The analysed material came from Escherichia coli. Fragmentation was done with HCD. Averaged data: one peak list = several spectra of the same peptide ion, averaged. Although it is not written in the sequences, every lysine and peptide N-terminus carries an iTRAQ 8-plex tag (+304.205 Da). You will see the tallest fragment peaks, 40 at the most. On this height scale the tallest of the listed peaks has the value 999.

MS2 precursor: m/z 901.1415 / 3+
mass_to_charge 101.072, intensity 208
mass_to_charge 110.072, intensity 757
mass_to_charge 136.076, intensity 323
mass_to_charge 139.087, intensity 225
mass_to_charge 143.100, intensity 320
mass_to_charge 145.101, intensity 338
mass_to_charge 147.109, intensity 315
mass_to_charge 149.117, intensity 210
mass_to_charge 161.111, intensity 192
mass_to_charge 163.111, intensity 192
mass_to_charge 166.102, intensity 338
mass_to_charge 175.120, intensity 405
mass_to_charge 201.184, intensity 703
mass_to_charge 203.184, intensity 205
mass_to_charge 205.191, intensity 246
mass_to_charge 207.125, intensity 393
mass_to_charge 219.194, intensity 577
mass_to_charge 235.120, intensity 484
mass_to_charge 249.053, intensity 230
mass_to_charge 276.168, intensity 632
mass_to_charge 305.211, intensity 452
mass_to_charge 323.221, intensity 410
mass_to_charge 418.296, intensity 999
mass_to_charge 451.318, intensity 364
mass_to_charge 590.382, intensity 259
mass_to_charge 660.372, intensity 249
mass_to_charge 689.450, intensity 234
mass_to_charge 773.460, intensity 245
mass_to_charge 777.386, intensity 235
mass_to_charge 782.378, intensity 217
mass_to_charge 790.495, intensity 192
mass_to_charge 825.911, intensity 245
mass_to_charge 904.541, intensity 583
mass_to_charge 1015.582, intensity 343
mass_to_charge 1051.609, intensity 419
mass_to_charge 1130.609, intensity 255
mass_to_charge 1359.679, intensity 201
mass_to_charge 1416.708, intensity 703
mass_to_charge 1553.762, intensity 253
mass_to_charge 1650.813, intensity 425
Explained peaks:
* 175.12 = y1
* 276.17 = y2
* 660.37 = y6
* 773.46 = y7
* 1015.58 = y9
* 1130.61 = y10
* 1359.68 = y12
* 1416.71 = y13
* 1553.76 = y14
* 777.39 = y14²⁺
* 1650.81 = y15
* 825.91 = y15²⁺
* 418.30 = b1
* 590.38 = b3
* 689.45 = b4
* 790.50 = b5
* 904.54 = b6
* 1051.61 = b7
* 207.13 = PH-CO internal
* 235.12 = PH internal
* 110.07 = imm(H)
* 305.21 = cleaved tag
Assignment: IATVTNFPHGNDDIEIALAETR (prob. 99%)
Mods: only the fixed ones; Molecular formula: C111[13C]7H189N32[15N]O39; Theoretical neutral mass: 2700.4026 Da; Cleavages seen: 15 of 21